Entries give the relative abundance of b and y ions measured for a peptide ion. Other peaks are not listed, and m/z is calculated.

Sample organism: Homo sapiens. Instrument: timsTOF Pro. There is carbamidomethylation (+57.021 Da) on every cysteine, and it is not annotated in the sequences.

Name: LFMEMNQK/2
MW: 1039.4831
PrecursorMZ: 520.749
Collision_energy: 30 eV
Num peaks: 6
261.160 100 b(2)
389.214 38 y(3)
520.255 25 y(4)
649.297 38 y(5)
780.338 54 y(6)
927.406 73 y(7)

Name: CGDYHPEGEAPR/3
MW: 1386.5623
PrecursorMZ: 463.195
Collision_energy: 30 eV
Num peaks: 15
218.059 34 b(2)
272.172 21 y(2)
317.108 36 b(5) 2+
333.086 29 b(3)
343.209 21 y(3)
446.717 16 y(8) 2+
472.251 28 y(4)
528.249 21 y(9) 2+
529.273 35 y(5)
585.762 15 y(10) 2+
614.273 20 y(11) 2+
633.209 16 b(5)
658.315 20 y(6)
755.368 100 y(7)
892.427 2 y(8)

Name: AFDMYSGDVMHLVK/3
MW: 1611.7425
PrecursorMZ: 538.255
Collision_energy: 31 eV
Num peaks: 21
219.113 27 b(2)
246.181 18 y(2)
334.140 61 b(3)
359.265 40 y(3)
421.234 20 y(7) 2+
449.744 53 y(8) 2+
465.180 12 b(4)
493.260 47 y(9) 2+
496.324 28 y(4)
574.792 62 y(10) 2+
627.365 78 y(5)
628.244 26 b(5)
640.312 20 y(11) 2+
697.826 20 y(12) 2+
726.433 65 y(6)
772.297 17 b(7)
841.460 47 y(7)
887.324 10 b(8)
898.482 100 y(8)
985.514 97 y(9)
1148.577 52 y(10)

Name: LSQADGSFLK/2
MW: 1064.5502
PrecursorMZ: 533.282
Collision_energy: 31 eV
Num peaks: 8
260.197 71 y(2)
407.265 32 y(3)
551.319 84 y(5)
659.299 61 b(7)
666.346 46 y(6)
737.383 100 y(7)
865.441 66 y(8)
952.473 39 y(9)

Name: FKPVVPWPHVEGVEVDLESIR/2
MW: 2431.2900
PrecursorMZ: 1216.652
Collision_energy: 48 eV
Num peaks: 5
571.360 100 b(5)
617.362 57 y(5)
831.457 47 y(7)
854.492 88 b(7)
960.500 80 y(8)